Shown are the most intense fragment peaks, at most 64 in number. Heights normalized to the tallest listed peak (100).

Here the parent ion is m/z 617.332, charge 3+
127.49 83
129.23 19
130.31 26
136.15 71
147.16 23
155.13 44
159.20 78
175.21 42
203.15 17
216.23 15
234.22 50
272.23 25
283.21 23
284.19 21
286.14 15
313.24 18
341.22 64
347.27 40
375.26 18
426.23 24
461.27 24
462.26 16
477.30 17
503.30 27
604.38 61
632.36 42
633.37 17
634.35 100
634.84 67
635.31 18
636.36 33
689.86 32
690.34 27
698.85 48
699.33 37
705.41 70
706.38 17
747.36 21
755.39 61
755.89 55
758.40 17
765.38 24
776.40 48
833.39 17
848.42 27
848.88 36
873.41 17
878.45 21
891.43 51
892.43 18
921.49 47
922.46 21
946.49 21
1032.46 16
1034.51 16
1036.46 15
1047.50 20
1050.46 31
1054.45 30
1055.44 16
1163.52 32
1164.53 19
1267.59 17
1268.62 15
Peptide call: GPWLEPLRGPN(deam)GLDLSK
Reliability: 95%
Next best: n/a
Modifications: deamidation on N11; Chemical formula: C84H132N22O25; Calculated mass: 1848.9734 Da; Explained intensity: 33%; Source protein: Photosystem II CP43 reaction center protein (psbC, Q118V6); Position in protein: 349-365; Taxon: Trichodesmium erythraeum; Observed mass: 1848.974 Da; Residues the ladder does not order: G1-P2, P6-P10, G12-L13
Ion assignments:
127.49 83 unassigned
129.23 19 y1-H2O
130.31 26 unassigned
136.15 71 unassigned
147.16 23 y1
155.13 44 b2
159.20 78 imm. W
175.21 42 unassigned
203.15 17 unassigned
216.23 15 y2-H2O
234.22 50 y2
272.23 25 unassigned
283.21 23 unassigned
284.19 21 unassigned
286.14 15 unassigned
313.24 18 a3
341.22 64 b3
347.27 40 y3
375.26 18 unassigned
426.23 24 unassigned
461.27 24 unassigned
462.26 16 y4
477.30 17 unassigned
503.30 27 unassigned
604.38 61 unassigned
632.36 42 y6
633.37 17 y6 M+1
634.35 100 y12^2
634.84 67 unassigned
635.31 18 unassigned
636.36 33 unassigned
689.86 32 unassigned
690.34 27 unassigned
698.85 48 y13^2
699.33 37 unassigned
705.41 70 unassigned
706.38 17 unassigned
747.36 21 y7
755.39 61 y14^2
755.89 55 unassigned
758.40 17 unassigned
765.38 24 unassigned
776.40 48 unassigned
833.39 17 unassigned
848.42 27 unassigned
848.88 36 y15^2
873.41 17 unassigned
878.45 21 unassigned
891.43 51 unassigned
892.43 18 unassigned
921.49 47 unassigned
922.46 21 unassigned
946.49 21 unassigned
1032.46 16 unassigned
1034.51 16 unassigned
1036.46 15 unassigned
1047.50 20 unassigned
1050.46 31 unassigned
1054.45 30 unassigned
1055.44 16 unassigned
1163.52 32 unassigned
1164.53 19 unassigned
1267.59 17 unassigned
1268.62 15 unassigned

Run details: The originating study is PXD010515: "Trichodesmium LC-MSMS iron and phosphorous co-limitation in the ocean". This sample is of Trichodesmium erythraeum IMS101 origin. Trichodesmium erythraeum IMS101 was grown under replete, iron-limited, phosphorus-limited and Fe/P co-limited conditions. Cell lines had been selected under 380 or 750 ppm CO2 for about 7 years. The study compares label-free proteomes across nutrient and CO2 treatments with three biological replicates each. Recorded for this sample: strain: IMS101. The proteins had been digested by trypsin. Which instrument? Orbitrap Fusion. Fragments were measured at unit resolution, so match them within 0.5 m/z.